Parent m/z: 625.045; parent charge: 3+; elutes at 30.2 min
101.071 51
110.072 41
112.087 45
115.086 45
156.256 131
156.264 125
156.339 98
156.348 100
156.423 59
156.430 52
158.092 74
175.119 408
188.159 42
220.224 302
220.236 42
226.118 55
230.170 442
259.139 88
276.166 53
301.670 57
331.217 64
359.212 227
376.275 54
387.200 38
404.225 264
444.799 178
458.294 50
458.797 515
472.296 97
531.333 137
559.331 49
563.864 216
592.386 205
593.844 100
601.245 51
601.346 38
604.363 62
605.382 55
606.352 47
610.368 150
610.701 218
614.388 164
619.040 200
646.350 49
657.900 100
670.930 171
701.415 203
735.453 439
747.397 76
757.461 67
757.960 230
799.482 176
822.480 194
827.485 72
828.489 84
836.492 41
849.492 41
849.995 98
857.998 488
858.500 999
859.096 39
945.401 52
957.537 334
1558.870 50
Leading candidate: (tmt)-EISK(tmt)PLTLEQTR
ID confidence: confident
Modifications: a TMT 6/10/11-plex tag on the N-terminus and a TMT 6/10/11-plex tag on K4
Share of listed intensity explained: 52%
Bonds covered: 10 of 11
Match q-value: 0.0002
Protein match: D-glycero-beta-D-manno-heptose-7-phosphate kinase (rfaE1, A0ABX6NK64)
Taxon: Oceanidesulfovibrio marinus
Assigned peaks:
imm. Q: 101.071
imm. R-NH3: 112.087
y1-NH3: 158.092
y1: 175.119
cleaved tag: 230.170
y2-NH3: 259.139
y2: 276.166
a1: 331.217
b1: 359.212
y3-NH3: 387.200
y3: 404.225
b4++: 458.797
b2: 472.296
a3: 531.333
b3: 559.331
b6++: 563.864
b7-H2O++: 605.382
b7++: 614.388
prec-H2O+++: 619.040
y5: 646.350
y9++: 657.900
b8++: 670.930
y10++: 701.415
b9++: 735.453
y6: 747.397
y11++: 757.960
b10++: 799.482
y8: 957.537

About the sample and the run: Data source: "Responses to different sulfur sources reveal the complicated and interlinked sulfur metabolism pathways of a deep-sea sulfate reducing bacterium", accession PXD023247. The sample was taken from Oceanidesulfovibrio marinus. Sample conditions: run type: fraction series; strain: CS1; material: cells. Protease: trypsin. Run on Q Exactive Plus, fragmented with HCD.